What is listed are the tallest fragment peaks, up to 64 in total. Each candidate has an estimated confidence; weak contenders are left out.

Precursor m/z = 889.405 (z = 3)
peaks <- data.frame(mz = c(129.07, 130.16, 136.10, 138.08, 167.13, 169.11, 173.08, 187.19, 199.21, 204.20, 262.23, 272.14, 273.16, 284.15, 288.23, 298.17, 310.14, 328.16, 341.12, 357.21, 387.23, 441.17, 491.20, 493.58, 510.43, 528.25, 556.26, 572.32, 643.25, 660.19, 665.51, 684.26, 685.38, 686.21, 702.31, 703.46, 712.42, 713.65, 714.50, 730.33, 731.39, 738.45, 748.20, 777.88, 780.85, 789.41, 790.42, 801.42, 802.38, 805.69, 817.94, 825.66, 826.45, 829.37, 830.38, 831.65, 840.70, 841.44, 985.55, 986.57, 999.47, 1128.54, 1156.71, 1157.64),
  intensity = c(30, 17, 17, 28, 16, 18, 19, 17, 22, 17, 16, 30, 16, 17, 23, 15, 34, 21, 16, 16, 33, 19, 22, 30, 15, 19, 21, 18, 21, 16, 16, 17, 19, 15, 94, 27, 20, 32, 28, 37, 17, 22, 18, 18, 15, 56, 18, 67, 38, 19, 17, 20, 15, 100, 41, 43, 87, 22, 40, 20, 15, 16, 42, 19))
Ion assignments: y(2) 262.23 | y(4) 491.20 | y(6) 702.31 | y(7) 789.41 | y(9) 985.55 | b(2) 272.14 | b(3) 387.23 | b(5) 572.32 | b(6) 643.25 | b(7) 730.33 | b(8) 829.37 | y(6)-NH3 685.38 | b(7)-H2O 712.42 | a(8) 801.42 | a(11) 1128.54 | y(1)-H2O or a(1) 129.07 | a(10) or y(20)-H3PO4++ 999.47 | y(6) M+1 703.46 | b(7) M+1 731.39 | y(7) M+1 790.42 | b(8) M+1 830.38 | y(9) M+1 986.57
Candidate: RDDGQASVPTEISGTS[+79.9663]PVSPNTQDK
Assignment confidence: likely
Other contenders: RDDGQASVPTEIS[+79.9663]GTSPVSPNTQDK (unlikely); RDDGQASVPTEISGT[+79.9663]SPVSPNTQDK (unlikely)
Protein match: Bridge-like lipid transfer protein family member 1 (Bltp1, A2AAE1)
Residues: 1272-1296
Taxon: Mus musculus
Precursor neutral mass: 2665.193 Da

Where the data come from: Derived from Mus musculus. Instrument = Orbitrap Fusion Lumos. Fragment tolerance: 0.5 m/z.